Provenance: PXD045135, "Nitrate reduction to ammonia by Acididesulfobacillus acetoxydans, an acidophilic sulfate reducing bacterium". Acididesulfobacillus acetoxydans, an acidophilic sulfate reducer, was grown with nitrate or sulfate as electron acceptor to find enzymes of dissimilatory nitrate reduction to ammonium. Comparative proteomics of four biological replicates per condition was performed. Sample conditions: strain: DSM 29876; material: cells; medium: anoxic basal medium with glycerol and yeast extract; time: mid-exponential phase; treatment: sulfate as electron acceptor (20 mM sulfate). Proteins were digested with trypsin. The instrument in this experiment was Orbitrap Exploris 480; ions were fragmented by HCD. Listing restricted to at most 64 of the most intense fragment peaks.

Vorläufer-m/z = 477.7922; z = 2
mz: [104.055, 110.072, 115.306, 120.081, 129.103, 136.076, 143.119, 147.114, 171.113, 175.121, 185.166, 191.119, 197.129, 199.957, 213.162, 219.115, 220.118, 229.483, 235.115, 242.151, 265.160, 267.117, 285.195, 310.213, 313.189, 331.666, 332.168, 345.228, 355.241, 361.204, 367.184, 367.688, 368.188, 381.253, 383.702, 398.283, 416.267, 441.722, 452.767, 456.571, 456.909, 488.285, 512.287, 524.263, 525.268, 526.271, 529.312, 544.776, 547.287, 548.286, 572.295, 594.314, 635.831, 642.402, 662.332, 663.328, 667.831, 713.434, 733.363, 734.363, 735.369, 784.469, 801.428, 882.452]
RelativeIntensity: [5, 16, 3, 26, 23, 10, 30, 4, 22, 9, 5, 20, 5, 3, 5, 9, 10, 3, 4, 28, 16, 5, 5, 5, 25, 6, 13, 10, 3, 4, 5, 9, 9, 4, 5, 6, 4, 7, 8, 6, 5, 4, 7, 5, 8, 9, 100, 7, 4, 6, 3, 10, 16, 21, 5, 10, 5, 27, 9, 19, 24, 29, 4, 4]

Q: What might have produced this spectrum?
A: GLAALPGVTR
Probability correct: 0.99

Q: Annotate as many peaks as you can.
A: a2 = 143.119; b2 = 171.113; y1 = 175.121; b3 = 242.151; y5++ = 265.160; a4 = 285.195; b4 = 313.189; y5-NH3 = 512.287; y5 = 529.312; y6 = 642.402; y7 = 713.434; y8 = 784.469

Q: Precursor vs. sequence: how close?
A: Since the calculated m/z is 477.7902, the error works out to +4.2 ppm.

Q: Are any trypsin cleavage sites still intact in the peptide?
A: None.